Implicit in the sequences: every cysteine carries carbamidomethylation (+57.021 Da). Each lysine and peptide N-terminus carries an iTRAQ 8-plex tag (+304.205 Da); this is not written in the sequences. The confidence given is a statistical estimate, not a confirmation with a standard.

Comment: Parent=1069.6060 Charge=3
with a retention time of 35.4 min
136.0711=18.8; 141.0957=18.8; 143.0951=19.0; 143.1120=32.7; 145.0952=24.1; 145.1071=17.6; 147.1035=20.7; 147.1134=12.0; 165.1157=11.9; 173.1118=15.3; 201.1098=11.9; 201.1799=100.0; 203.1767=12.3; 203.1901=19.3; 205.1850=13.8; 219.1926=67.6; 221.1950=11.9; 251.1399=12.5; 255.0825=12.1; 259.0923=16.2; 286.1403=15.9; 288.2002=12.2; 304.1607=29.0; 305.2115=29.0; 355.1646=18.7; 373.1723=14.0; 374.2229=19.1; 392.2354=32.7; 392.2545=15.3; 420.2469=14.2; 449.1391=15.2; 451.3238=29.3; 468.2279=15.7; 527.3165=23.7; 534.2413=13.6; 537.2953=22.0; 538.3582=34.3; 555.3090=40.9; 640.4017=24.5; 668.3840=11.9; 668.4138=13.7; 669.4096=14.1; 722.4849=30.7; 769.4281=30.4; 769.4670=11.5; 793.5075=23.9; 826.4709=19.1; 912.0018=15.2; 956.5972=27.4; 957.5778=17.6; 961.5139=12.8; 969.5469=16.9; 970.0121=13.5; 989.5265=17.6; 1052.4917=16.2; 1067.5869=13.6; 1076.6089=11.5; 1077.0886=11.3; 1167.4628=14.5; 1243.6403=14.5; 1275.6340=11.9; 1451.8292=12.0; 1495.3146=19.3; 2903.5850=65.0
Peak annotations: 451.3238 [y1 +K], 538.3582 [y2 +S], 722.4849 [y4 +AL], 793.5075 [y5 +A], 555.3090 [b2 +SY], 668.3840 [b3 +I], 769.4281 [b4 +T], 826.4709 [b5 +G], 989.5265 [b6 +Y], 1275.6340 [b9 +QAS], 912.0018 [b11++ +KD], 957.5778 [y12-H2O++], 537.2953 [b2-H2O], 1067.5869 [b14-H2O++], 527.3165 [a2], 640.4017 [a3], 305.2115 [intact tag]
Top hit: SYITGYQASKDDLTVYAALSK (0.99)
Molecular formula: C124[13C]21H232N33[15N]3O44
Calculated monoisotopic mass: 3205.7639 Da
Bond coverage: 11 of 20
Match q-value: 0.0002
Order not fixed by the main ion series: S1-Y2, Q7-S9, K10-D11, D12-Y16, A18-L19

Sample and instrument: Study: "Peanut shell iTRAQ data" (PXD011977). The biological source of the sample is Arachis hypogaea. Experimental condition: run type: fraction series; material: shell; extract: high-pH reversed-phase peptide fraction; itraq channels: mixed treatment conditions. The protease here was trypsin. Data acquired on TripleTOF 5600.